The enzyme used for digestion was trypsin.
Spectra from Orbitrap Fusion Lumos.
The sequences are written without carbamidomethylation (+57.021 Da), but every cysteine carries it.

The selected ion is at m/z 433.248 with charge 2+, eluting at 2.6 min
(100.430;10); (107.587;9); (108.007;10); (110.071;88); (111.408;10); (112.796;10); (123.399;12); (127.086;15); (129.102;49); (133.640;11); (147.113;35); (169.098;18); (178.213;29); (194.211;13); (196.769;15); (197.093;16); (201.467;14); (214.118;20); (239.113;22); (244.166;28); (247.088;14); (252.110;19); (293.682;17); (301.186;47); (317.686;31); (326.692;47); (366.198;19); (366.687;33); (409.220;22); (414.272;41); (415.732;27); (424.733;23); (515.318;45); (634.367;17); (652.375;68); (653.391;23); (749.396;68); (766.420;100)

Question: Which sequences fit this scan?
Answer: VNHTLGPK (99%)

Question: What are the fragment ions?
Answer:
* 147.113 = y1
* 244.166 = y2
* 301.186 = y3
* 414.272 = y4
* 515.318 = y5
* 652.375 = y6
* 326.692 = y6²⁺
* 766.420 = y7
* 214.118 = b2
* 129.102 = y1-H2O
* 634.367 = y6-H2O
* 317.686 = y6-H2O²⁺
* 749.396 = y7-NH3
* 197.093 = b2-NH3
* 424.733 = precursor-NH3²⁺
* 239.113 = internal HT
* 252.110 = internal NH
* 409.220 = internal HTLG
* 110.071 = Imm-H

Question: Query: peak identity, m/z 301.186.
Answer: mz=301.186; ion=y3; description=the last 3 residues (GPK), charge 1+

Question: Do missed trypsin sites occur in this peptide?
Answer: It has none.